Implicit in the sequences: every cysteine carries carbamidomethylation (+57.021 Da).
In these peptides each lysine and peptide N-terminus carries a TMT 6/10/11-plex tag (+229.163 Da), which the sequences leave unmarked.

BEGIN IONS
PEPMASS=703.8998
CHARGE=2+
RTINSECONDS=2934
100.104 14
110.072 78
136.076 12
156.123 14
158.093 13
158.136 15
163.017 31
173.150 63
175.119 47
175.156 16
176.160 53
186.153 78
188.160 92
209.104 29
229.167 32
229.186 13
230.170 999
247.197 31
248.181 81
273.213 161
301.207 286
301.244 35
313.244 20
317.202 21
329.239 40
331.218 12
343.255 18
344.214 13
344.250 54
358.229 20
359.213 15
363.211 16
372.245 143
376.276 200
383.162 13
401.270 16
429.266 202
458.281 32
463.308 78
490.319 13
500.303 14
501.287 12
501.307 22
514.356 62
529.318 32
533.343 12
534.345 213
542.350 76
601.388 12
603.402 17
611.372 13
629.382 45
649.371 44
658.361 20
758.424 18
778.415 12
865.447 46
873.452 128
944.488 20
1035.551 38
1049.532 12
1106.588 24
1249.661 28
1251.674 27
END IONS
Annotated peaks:
376.276: y1
463.308: y2
534.345: y3
649.371: y4
778.415: y5
865.447: y6
1035.551: y8
1106.588: y9
301.207: b1
372.245: b2
429.266: b3
542.350: b4
629.382: b5
758.424: b6
873.452: b7
944.488: b8
611.372: b5-H2O
273.213: a1
344.250: a2
401.270: a3
514.356: a4
601.388: a5
230.170: tag ion
Best match: AAGLSEDASK
Conf.: 0.99
Other candidates: none found
Mods: only the fixed ones; Formula: C54[13C]8H105N13[15N]2O21; Calculated monoisotopic mass: 1405.7819 Da; Mass error: +2.3 ppm; Intensity explained: 71%; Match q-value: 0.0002; Measured neutral mass: 1405.785 Da; Residues whose order the peaks leave open: none

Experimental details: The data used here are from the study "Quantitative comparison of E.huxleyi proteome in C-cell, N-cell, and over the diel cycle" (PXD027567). Sample from Emiliania huxleyi. Cells sonicated in SDS buffer, FASP/on-filter tryptic digest, TMT labelling, C18 desalting; nanoLC (EASY-nLC 1000, C18, 4 h gradient) on Q Exactive HF. The enzyme used for digestion was trypsin. Fragmentation was carried out by HCD, with Q Exactive HF as the instrument.